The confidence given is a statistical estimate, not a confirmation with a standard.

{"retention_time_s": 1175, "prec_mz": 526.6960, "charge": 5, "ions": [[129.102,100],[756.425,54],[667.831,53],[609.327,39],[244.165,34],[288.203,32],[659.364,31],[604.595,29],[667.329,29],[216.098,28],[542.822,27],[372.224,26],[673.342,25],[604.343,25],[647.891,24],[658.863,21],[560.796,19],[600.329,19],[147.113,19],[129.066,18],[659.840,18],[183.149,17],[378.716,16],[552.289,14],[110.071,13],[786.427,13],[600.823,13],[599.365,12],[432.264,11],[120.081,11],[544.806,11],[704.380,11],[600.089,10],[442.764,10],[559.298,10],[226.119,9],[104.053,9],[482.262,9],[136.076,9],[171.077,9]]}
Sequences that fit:
  TNPLHKWKDSQPLTVKPSSLPQK (highly likely)
Modifications: none
Elemental formula: C119H193N33O34
Precursor mass error: +1.8 ppm
Taxon: Akkermansia muciniphila
Neutral mass: 2628.444 Da
Stretches of unproven order: T1-N2, P3-D9, S10-Q11, T14-V15, P17-L20, P21-Q22
Interpreted peaks:
mz,ion
147.11,y1
372.22,y3
756.43,y7
378.72,y7^2
442.76,y8^2
542.82,y10^2
599.37,y11^2
647.89,y12^2
432.26,y12^3
216.10,b2
560.80,b9^2
129.10,y1-18
552.29,b9-17^2
482.26,PSSLP internal
110.07,H immonium

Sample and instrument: Sample from Akkermansia muciniphila ATCC BAA-835. Protease: trypsin. Fragment spectra were generated by HCD and measured on Orbitrap Exploris 480.